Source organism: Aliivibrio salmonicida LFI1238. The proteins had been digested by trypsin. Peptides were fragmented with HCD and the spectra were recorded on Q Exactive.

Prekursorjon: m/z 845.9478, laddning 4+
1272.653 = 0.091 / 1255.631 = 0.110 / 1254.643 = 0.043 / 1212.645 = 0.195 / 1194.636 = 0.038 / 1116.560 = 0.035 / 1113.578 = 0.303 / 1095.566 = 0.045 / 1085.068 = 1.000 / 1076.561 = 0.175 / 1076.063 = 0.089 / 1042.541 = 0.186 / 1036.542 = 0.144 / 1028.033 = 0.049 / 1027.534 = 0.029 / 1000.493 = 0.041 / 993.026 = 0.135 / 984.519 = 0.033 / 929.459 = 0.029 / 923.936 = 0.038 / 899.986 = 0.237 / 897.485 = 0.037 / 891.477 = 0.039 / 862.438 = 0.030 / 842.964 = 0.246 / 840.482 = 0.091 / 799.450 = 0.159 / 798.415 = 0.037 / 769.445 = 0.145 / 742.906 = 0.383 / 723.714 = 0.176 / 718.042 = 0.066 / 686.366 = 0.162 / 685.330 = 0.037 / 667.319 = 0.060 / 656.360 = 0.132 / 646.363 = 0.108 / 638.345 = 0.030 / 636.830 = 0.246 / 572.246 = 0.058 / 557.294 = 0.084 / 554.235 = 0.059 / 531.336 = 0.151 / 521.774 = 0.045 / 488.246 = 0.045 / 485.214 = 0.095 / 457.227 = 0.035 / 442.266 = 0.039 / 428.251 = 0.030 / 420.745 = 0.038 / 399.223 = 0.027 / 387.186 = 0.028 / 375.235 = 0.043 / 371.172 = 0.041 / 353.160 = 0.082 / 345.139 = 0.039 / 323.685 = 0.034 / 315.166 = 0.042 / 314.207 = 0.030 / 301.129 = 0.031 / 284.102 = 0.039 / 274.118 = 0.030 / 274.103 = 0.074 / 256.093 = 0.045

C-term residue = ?
Arginine [R].

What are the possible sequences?
AKIEDVLASDAVPSWNSIIVPLAETDDRLSR, almost certain

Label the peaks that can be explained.
mz,ion
256.093,internal ASD-H2O
274.103,internal ASD
274.118,internal SW
301.129,internal WN
314.207,internal SII
315.166,internal NSI
323.685,y(5)^2
345.139,internal ASDA
353.160,internal PSW-H2O
371.172,internal PSW
375.235,y(3)
387.186,internal LASD
399.223,internal DVLA
420.745,b(8)^2
428.251,internal NSII
442.266,b(4)
457.227,internal IEDV
485.214,internal PSWN
521.774,b(10)^2
531.336,y(4)
557.294,b(5)
572.246,internal PSWNS
636.830,y(11)^2
638.345,b(6)-H2O
646.363,y(5)
656.360,b(6)
685.330,internal PSWNSI
686.366,y(12)^2
723.714,y(19)^3
742.906,y(13)^2
769.445,b(7)
799.450,y(14)^2
840.482,b(8)
842.964,y(15)^2
862.438,y(7)
891.477,y(16)-NH3^2
899.986,y(16)^2
984.519,y(17)-NH3^2
993.026,y(17)^2
1027.534,y(18)-H2O^2
1028.033,y(18)-NH3^2
1036.542,y(18)^2
1042.541,b(10)
1076.063,y(19)-H2O^2
1076.561,y(19)-NH3^2
1085.068,y(19)^2
1095.566,b(11)-H2O
1113.578,b(11)
1194.636,b(12)-H2O
1212.645,b(12)
1254.643,y(11)-H2O
1255.631,y(11)-NH3
1272.653,y(11)

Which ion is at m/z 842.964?
At m/z 842.964: y(15)^2, corresponding to the last 15 residues (SIIVPLAETDDRLSR), charge 2+.

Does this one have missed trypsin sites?
2 in total, after K2 and R28.

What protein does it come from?
oligopeptidase A (prlC, B6EP81), residues 35 to 65.

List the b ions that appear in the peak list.
b4, b5, b6, b7, b8, b10, b11 and b12.